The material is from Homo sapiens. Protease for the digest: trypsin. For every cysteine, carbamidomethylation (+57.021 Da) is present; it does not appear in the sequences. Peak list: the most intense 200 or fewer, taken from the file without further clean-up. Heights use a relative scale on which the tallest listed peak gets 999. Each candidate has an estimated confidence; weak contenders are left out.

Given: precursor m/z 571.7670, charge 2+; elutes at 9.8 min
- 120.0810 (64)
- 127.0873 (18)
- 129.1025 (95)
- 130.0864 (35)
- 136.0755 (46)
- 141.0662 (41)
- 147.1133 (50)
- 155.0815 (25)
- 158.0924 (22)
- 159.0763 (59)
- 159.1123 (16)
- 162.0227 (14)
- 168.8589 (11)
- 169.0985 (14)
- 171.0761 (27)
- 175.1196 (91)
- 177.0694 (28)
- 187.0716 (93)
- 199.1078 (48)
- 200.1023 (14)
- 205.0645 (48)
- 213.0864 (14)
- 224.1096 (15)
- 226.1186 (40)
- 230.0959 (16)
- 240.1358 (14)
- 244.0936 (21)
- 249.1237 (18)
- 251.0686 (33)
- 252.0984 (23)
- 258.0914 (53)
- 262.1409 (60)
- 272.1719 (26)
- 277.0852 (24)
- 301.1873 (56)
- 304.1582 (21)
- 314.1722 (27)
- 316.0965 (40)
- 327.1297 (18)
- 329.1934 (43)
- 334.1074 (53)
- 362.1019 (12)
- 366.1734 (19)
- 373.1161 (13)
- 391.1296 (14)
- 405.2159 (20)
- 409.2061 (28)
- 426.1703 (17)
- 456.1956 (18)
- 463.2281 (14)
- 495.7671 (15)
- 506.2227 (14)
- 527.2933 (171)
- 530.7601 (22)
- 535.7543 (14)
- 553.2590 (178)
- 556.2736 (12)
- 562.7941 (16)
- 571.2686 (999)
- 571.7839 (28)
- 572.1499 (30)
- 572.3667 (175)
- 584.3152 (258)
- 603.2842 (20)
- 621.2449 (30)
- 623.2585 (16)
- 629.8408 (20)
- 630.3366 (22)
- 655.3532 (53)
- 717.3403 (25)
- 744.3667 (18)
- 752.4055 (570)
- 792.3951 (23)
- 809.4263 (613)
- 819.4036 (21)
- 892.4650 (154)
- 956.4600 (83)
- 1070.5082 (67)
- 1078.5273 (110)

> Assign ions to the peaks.
127.09 is GP-CO internal; 155.08 is GP internal; 158.09 is y1-NH3+; 159.08 is a2+; 169.10 is PA internal; 175.12 is y1+; 177.07 is M[Oxidation]G-CO internal; 187.07 is b2+; 199.11 is PT internal; 205.06 is M[Oxidation]G internal; 226.12 is GPA internal; 272.17 is y2+; 277.09 is EM[Oxidation] internal; 316.10 is b3-H2O+; 327.13 is b4-CH4SO+; 329.19 is y3+; 334.11 is b3+; 373.12 is b4-H2O+; 391.13 is b4+; 405.22 is y9++; 527.29 is y5+; 584.32 is y6+; 655.35 is y7+; 752.41 is y8+; 792.40 is y9-NH3+; 809.43 is y9+; 892.47 is y10-CH4SO+; 956.46 is y10+

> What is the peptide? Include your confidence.
GEM[Oxidation]GPAGPTGPR (99%)

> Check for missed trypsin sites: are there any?
No.

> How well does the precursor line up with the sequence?
The expected m/z is 571.7666, making the error +0.7 ppm.

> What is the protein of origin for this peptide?
Collagen alpha-1(IV) chain (COL4A1, P02462), residues 1408 to 1419.